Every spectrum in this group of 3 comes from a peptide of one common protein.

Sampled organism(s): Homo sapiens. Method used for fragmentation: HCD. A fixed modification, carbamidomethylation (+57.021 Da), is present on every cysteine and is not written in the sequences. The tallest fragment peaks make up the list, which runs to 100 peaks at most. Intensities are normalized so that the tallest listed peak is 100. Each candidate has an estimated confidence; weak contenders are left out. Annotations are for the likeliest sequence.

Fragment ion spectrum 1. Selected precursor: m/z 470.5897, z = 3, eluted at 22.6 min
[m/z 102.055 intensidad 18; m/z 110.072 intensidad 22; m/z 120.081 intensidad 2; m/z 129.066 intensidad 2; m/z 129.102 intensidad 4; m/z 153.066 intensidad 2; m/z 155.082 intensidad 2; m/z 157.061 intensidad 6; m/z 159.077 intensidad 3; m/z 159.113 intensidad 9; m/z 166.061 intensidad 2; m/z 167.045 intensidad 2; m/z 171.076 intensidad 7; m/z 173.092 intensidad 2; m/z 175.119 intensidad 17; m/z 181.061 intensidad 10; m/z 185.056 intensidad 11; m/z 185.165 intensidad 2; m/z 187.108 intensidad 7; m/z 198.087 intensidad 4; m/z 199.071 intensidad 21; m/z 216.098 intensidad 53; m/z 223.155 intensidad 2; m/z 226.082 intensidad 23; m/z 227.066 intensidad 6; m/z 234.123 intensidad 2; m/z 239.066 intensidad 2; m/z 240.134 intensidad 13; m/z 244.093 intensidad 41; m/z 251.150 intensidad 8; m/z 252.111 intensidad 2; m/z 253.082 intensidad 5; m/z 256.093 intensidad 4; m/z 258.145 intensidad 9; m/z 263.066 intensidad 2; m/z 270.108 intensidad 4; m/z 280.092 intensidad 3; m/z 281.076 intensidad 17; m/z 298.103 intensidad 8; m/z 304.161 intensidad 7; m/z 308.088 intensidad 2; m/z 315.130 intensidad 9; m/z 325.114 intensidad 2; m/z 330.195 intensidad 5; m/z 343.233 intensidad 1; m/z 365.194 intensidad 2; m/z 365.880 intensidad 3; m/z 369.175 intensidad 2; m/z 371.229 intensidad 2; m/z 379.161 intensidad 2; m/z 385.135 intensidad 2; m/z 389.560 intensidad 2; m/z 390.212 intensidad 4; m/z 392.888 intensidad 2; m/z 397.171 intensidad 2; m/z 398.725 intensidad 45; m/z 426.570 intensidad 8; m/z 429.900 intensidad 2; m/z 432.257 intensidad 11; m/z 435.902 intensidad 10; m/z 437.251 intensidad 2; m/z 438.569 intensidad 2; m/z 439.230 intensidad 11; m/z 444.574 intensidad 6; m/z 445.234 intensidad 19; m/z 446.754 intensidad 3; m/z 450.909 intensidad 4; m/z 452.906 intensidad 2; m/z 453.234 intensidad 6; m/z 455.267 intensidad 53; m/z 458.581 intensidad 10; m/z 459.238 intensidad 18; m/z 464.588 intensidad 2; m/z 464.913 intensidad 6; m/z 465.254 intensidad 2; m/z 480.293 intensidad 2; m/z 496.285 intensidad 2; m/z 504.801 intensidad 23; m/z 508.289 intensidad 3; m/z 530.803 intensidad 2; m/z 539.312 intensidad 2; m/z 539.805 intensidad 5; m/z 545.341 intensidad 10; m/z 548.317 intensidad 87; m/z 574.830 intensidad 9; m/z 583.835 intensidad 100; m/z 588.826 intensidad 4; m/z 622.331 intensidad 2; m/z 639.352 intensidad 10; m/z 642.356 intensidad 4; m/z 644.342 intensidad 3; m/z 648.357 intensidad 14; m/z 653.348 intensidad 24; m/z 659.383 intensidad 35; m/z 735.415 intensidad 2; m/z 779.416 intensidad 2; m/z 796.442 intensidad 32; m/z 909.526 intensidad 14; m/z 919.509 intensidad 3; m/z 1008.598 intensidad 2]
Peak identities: 175.119 y_1; 304.161 y_2; 432.257 y_3; 545.341 y_4; 659.383 y_5; 330.195 y_5²⁺; 796.442 y_6; 398.725 y_6²⁺; 909.526 y_7; 455.267 y_7²⁺; 1008.598 y_8; 504.801 y_8²⁺; 548.317 y_9²⁺; 365.880 y_9³⁺; 583.835 y_10²⁺; 389.560 y_10³⁺; 648.357 y_11²⁺; 244.093 b_2; 315.130 b_3; 642.356 y_5-NH3; 779.416 y_6-NH3; 390.212 y_6-NH3²⁺; 446.754 y_7-NH3²⁺; 496.285 y_8-NH3²⁺; 539.312 y_9-H2O²⁺; 539.805 y_9-NH3²⁺; 574.830 y_10-H2O²⁺; 639.352 y_11-H2O²⁺; 226.082 b_2-H2O; 227.066 b_2-NH3; 298.103 b_3-NH3; 385.135 b_4-NH3; 216.098 a_2; 464.588 precursor-H2O³⁺; 464.913 precursor-NH3³⁺; 159.077 internal AS; 159.113 internal SV-CO; 187.108 internal SV; 223.155 internal LH-CO; 240.134 internal KE-H2O; 251.150 internal LH; 252.111 internal HN; 258.145 internal KE; 365.194 internal LHN; 371.229 internal LKE; 437.251 internal SVLH; 102.055 imm. E; 110.072 imm. H
Top candidate: NEASVLHNLKER
Confidence: 99%

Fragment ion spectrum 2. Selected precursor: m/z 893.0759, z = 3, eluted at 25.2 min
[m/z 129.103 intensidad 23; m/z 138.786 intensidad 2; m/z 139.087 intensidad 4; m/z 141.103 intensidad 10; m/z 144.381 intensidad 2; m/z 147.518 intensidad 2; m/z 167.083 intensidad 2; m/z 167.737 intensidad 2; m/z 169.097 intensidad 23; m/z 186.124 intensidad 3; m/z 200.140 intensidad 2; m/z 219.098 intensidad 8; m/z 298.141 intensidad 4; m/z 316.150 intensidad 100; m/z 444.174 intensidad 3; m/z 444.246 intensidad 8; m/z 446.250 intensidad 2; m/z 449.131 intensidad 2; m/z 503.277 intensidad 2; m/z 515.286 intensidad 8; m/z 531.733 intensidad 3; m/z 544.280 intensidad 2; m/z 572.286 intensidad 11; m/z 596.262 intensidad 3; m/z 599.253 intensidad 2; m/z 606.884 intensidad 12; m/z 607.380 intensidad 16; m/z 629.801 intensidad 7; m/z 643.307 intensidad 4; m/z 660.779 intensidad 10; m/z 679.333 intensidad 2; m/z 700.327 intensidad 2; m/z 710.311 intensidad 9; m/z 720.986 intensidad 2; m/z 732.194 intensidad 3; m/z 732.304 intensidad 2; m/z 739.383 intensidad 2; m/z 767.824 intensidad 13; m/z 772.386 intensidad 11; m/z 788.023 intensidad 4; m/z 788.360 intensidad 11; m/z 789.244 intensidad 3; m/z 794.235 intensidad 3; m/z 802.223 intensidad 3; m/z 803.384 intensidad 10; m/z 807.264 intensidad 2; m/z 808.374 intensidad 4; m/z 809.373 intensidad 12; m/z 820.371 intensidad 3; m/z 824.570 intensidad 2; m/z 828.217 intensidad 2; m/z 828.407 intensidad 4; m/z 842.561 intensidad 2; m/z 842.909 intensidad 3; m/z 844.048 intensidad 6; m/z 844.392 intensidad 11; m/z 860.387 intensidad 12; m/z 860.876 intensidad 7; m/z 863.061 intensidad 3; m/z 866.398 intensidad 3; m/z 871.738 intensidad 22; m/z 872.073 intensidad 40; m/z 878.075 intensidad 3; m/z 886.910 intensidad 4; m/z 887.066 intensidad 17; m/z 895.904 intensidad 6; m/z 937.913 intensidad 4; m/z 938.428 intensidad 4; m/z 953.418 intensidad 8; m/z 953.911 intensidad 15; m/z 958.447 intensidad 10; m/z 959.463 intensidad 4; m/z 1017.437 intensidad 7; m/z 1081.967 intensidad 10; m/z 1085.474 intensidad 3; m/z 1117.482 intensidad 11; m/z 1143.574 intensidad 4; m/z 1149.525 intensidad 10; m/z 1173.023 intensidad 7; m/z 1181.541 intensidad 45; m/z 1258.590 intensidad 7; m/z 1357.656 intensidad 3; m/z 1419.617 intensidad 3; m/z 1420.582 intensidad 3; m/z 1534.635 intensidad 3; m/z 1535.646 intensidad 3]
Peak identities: 219.098 y_2; 316.150 y_3; 444.246 y_4; 515.286 y_5; 772.386 y_8; 958.447 y_10; 1143.574 y_12; 572.286 y_12²⁺; 1258.590 y_13; 629.801 y_13²⁺; 1357.656 y_14; 679.333 y_14²⁺; 808.374 y_16²⁺; 937.913 y_19²⁺; 503.277 b_4; 803.384 b_8; 531.733 b_11²⁺; 596.262 b_12²⁺; 660.779 b_13²⁺; 1419.617 b_14; 710.311 b_14²⁺; 1534.635 b_15; 767.824 b_15²⁺; 895.904 b_18²⁺; 953.418 b_19²⁺; 1017.437 b_21²⁺; 1081.967 b_22²⁺; 1117.482 b_23²⁺; 1181.541 b_24²⁺; 298.141 y_3-H2O; 739.383 b_8-CH4SO; 886.910 b_18-H2O²⁺; 1173.023 b_24-NH3²⁺; 871.738 precursor-CH4SO³⁺; 887.066 precursor-H2O³⁺; 141.103 internal PA-CO; 169.097 internal PA; 186.124 internal KG; 200.140 internal KA; 872.073 precursor-CH4SO³⁺+i; 1535.646 b_15+i
Top candidate: M[Oxidation]ARKGAGDGSDEEVDGKADGAEAKPAE
Confidence: 99%

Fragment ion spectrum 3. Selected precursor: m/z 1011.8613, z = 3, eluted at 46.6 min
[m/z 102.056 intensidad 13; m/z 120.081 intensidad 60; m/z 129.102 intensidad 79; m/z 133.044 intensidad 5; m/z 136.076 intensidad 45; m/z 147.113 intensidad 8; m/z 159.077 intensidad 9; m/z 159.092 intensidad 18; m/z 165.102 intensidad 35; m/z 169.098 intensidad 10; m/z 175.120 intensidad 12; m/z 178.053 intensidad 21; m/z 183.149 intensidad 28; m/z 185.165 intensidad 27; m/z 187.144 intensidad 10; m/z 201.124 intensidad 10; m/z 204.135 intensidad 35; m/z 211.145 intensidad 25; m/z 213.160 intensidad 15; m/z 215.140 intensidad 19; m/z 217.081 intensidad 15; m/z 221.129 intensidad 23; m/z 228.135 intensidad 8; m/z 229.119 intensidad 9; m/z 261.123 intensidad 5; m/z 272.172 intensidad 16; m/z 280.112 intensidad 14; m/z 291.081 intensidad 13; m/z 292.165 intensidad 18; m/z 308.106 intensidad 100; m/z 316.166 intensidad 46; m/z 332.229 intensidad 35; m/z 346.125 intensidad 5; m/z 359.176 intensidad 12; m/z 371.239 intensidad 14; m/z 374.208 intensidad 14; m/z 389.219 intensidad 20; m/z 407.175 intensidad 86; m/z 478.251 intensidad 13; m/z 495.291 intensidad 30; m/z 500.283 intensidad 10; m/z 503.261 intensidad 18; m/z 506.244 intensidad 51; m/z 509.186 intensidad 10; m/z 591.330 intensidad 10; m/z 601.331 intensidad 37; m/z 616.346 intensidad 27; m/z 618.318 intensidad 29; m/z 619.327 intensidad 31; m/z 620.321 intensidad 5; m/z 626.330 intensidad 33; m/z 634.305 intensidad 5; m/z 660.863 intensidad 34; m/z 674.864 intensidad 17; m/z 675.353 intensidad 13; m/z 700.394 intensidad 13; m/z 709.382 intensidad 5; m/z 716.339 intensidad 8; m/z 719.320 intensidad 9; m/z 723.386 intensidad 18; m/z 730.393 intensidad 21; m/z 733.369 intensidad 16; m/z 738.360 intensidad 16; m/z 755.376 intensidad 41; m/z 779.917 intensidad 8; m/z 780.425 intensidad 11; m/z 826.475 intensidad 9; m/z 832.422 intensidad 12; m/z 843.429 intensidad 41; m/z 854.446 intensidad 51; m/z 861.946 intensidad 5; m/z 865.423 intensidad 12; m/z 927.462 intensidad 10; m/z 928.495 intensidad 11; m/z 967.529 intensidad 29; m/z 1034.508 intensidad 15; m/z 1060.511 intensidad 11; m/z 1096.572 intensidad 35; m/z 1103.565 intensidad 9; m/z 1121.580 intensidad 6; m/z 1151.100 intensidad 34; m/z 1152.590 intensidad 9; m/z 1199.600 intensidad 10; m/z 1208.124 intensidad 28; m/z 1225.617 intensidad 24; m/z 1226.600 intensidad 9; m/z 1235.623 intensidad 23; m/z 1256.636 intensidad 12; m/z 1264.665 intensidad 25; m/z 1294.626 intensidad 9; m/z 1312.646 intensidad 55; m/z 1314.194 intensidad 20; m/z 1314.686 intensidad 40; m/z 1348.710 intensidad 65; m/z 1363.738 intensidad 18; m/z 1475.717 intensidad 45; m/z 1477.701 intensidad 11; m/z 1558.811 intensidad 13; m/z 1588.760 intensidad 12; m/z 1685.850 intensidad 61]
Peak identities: 147.113 y_1; 204.135 y_2; 332.229 y_3; 495.291 y_4; 626.330 y_5; 755.376 y_6; 854.446 y_7; 967.529 y_8; 1096.572 y_9; 1225.617 y_10; 1312.646 y_11; 1475.717 y_12; 738.360 y_12²⁺; 1685.850 y_14; 843.429 y_14²⁺; 1151.100 y_19²⁺; 1208.124 y_20²⁺; 1264.665 y_21²⁺; 1314.194 y_22²⁺; 1363.738 y_23²⁺; 308.106 b_2; 407.175 b_3; 506.244 b_4; 619.327 b_5; 733.369 b_6; 1121.580 b_9; 1235.623 b_10; 618.318 b_10²⁺; 1348.710 b_11; 674.864 b_11²⁺; 723.386 b_12²⁺; 129.102 y_1-H2O; 1294.626 y_11-H2O; 1199.600 y_20-NH3²⁺; 716.339 b_6-NH3; 1103.565 b_9-H2O; 280.112 a_2; 478.251 a_4; 591.330 a_5; 183.149 internal LP-CO; 185.165 internal VI-CO; 201.124 internal VE-CO; 211.145 internal LP; 213.160 internal VI; 217.081 internal SE; 228.135 internal IN; 229.119 internal VE; 261.123 internal PY; 292.165 internal YK; 346.125 internal SEE; 359.176 internal CVV; 374.208 internal PIY; 389.219 internal PYK; 503.261 internal NPYK; 509.186 internal YSEE; 616.346 internal PYKNL; 719.320 internal PIYSEE; 102.056 imm. E; 120.081 imm. F; 133.044 imm. C(cam); 136.076 imm. Y; 1314.686 y_22²⁺+i
Top candidate: FCVVINPYKNLPIYSEEIVEMYKGK
Confidence: 99%

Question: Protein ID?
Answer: Myosin-9 (MYH9, P35579).